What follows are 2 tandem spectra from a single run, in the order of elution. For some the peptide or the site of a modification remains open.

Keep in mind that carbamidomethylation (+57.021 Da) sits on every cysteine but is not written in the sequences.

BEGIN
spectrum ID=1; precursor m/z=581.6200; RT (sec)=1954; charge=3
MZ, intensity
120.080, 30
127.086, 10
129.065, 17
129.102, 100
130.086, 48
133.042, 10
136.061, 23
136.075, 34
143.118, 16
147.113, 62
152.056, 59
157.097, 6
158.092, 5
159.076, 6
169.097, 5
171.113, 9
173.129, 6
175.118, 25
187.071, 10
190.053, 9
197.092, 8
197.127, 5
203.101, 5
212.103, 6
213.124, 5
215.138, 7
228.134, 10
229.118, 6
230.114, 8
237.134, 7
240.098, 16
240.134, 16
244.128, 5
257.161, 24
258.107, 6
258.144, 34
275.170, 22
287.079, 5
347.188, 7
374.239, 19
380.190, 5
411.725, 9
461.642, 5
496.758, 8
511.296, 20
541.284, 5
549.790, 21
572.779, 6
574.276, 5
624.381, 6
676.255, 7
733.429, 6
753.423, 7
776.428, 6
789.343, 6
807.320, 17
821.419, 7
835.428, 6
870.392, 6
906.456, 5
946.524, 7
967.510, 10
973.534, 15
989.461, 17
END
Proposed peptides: {"IGSCTQQDVELHVQK with an M+1 precursor": "very low, 35%", "IGSCTQ(deam)QDVELHVQK": "very low, 30%", "IGSCTQQ(deam)DVELHVQK": "very low, 25%"}
Fragment assignments (best match): 129.10 is y1-H2O; 130.09 is y1-NH3; 133.04 is immonium C(cam); 143.12 is a2; 147.11 is y1; 171.11 is b2; 240.13 is b3-H2O; 257.16 is y2-H2O; 258.14 is b3; 275.17 is y2; 374.24 is y3; 380.19 is internal ELH; 511.30 is y4; 624.38 is y5; 753.42 is y6; 967.51 is y8

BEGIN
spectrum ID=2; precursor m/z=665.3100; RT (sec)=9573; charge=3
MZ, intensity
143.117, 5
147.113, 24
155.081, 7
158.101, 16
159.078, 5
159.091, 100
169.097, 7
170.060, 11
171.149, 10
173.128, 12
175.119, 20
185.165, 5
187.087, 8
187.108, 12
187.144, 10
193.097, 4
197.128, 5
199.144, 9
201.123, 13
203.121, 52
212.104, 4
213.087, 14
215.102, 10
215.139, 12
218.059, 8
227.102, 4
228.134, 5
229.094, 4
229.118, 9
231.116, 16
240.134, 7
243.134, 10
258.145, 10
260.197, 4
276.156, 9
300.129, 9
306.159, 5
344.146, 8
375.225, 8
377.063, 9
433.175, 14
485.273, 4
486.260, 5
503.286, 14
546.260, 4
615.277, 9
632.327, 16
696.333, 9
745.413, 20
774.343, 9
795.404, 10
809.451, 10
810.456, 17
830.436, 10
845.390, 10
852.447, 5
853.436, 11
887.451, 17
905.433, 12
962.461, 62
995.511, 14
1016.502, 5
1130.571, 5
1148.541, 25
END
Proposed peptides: {"MVSDINNAWGCLEQVEK with an M+1 precursor": "fairly high, 90%"}
Fragment assignments: 147.11 is y1; 159.09 is immonium W; 169.10 is internal VS-H2O; 187.11 is internal VS; 201.12 is internal DI-CO; 203.12 is a2; 215.14 is internal LE-CO; 218.06 is internal GC; 228.13 is internal IN; 229.09 is internal NN; 229.12 is internal DI; 231.12 is b2; 243.13 is internal LE; 258.15 is y2-H2O; 276.16 is y2; 300.13 is internal NNA; 375.23 is y3; 433.18 is b4; 485.27 is y4-H2O; 486.26 is y4-NH3; 503.29 is y4; 546.26 is b5; 632.33 is y5; 745.41 is y6; 774.34 is b7; 845.39 is b8; 905.43 is y7; 962.46 is y8; 1148.54 is y9

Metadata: Sample origin: Homo sapiens. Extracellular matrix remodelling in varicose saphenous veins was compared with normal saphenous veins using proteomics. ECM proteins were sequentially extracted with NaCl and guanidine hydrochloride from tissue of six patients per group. Sample details: material: saphenous vein tissue; clinical group: varicose vein; extract: 0.5 M NaCl extract. Proteins were cut into peptides with trypsin. The fragmentation method was HCD.